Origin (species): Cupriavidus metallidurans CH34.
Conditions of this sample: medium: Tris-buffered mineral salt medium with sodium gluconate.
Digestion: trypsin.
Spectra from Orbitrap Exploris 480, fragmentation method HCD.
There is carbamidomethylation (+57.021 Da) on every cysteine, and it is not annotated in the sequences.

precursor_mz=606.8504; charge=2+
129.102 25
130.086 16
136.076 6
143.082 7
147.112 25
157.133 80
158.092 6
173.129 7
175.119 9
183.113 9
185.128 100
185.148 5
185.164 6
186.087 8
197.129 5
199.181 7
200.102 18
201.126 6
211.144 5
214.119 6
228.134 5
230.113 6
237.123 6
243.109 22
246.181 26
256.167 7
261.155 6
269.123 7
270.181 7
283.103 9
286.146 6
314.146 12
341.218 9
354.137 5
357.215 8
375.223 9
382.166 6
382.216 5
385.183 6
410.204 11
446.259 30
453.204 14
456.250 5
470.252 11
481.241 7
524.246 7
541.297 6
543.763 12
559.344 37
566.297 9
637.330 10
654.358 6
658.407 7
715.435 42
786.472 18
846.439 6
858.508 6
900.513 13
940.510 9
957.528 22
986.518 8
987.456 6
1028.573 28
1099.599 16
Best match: IAAGNAGVIAEVK
Confidence in the match: 99%
Alternatives: none
Error: -0.9 ppm
Explained intensity: 75%
Bond coverage: 12 of 12
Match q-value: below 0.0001
Source protein: Indole-3-glycerol phosphate synthase (trpC, Q1LIH3)
Protein positions: 57-69
Taxon: Cupriavidus metallidurans
Residues whose order the peaks leave open: none
Ion assignments:
129.102 25 y1-H2O
130.086 16 y1-NH3
136.076 6 none
143.082 7 int AA
147.112 25 y1
157.133 80 a2
158.092 6 int NA-CO
173.129 7 none
175.119 9 none
183.113 9 none
185.128 100 b2
185.148 5 none
185.164 6 none
186.087 8 int NA
197.129 5 none
199.181 7 none
200.102 18 int AAG
201.126 6 none
211.144 5 none
214.119 6 none
228.134 5 int AGV
230.113 6 none
237.123 6 none
243.109 22 int AGN
246.181 26 y2
256.167 7 b3
261.155 6 none
269.123 7 none
270.181 7 int GVI
283.103 9 none
286.146 6 none
314.146 12 int AAGN
341.218 9 int AGVI
354.137 5 none
357.215 8 y3-H2O
375.223 9 y3
382.166 6 none
382.216 5 none
385.183 6 none
410.204 11 b5-NH3
446.259 30 y4
453.204 14 none
456.250 5 none
470.252 11 none
481.241 7 b6-NH3
524.246 7 none
541.297 6 y12-H2O²⁺
543.763 12 none
559.344 37 y5
566.297 9 none
637.330 10 b8-NH3
654.358 6 b8
658.407 7 y6
715.435 42 y7
786.472 18 y8
846.439 6 none
858.508 6 none
900.513 13 y9
940.510 9 y10-NH3
957.528 22 y10
986.518 8 none
987.456 6 none
1028.573 28 y11
1099.599 16 y12